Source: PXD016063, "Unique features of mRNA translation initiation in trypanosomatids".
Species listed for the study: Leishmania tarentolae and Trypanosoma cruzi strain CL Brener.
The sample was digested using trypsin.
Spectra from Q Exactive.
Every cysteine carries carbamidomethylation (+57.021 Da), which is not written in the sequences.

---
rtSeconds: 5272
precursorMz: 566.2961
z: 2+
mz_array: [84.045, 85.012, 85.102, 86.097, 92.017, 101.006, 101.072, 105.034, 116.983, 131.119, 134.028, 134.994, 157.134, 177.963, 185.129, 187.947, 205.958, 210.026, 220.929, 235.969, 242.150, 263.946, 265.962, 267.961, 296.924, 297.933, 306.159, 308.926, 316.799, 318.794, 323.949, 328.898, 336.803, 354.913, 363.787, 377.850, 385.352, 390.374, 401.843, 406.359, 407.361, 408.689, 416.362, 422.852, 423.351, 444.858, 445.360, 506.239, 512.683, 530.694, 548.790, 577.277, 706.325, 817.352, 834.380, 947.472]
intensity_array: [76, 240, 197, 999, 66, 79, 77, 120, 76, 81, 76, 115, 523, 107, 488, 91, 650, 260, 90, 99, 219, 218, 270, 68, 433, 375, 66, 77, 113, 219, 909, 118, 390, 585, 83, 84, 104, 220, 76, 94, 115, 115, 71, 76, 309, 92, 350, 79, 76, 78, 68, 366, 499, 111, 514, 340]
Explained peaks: 306.159 is y2 +MR | 506.239 is y4 +AE | 577.277 is y5 +A | 706.325 is y6 +E | 834.380 is y7 +Q | 947.472 is y8 +L | 185.129 is b2 +AL | 817.352 is y7-NH3 | 408.689 is y7-H2O++ | 157.134 is a2 | 84.045 is imm(E-H2O) | 86.097 is imm(L/I) | 101.072 is imm(Q)
Match: ALLQEAAEMR
Chance of being right: 0.99
Mods: none | Calculated monoisotopic mass: 1130.5754 Da | Share of listed intensity explained: 34% | Species: Trypanosoma cruzi | Measured neutral mass: 1130.578 Da